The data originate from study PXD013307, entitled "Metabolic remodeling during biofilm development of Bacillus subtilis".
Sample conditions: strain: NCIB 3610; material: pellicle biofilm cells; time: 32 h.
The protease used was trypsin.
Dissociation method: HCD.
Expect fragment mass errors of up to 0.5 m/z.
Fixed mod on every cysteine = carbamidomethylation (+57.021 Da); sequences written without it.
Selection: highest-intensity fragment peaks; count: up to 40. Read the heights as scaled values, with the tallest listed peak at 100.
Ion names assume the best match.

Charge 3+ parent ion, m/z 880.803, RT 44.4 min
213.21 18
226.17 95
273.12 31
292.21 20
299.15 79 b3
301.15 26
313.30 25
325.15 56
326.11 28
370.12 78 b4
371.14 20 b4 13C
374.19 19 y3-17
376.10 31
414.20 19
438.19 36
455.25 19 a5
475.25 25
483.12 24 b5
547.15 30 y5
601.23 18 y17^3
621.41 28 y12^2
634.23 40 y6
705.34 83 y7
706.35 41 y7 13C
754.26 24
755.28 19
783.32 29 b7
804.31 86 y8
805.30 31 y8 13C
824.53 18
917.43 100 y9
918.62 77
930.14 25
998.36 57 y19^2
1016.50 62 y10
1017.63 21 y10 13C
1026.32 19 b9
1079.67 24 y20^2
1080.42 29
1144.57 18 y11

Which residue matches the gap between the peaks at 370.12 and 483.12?
The spacing comes out at 113.00. That corresponds to leucine or isoleucine (L/I), residue mass 113.08.

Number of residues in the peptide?
A total of 25 residues.

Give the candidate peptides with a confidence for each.
  GIQALYHGWTSGKPQVLVASGVTDR (99%)

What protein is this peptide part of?
Polyketide synthase PksL (pksL, Q05470), residues 1733 to 1757.

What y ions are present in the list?
y5, y6, y7, y8, y9, y10, y11, y12, y17, y19 and y20.

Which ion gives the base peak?
The peak at m/z 917.43 belongs to y9, i.e. the last 9 residues (LVASGVTDR), charge 1+.

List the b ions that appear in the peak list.
b3, b4, b5, b7 and b9.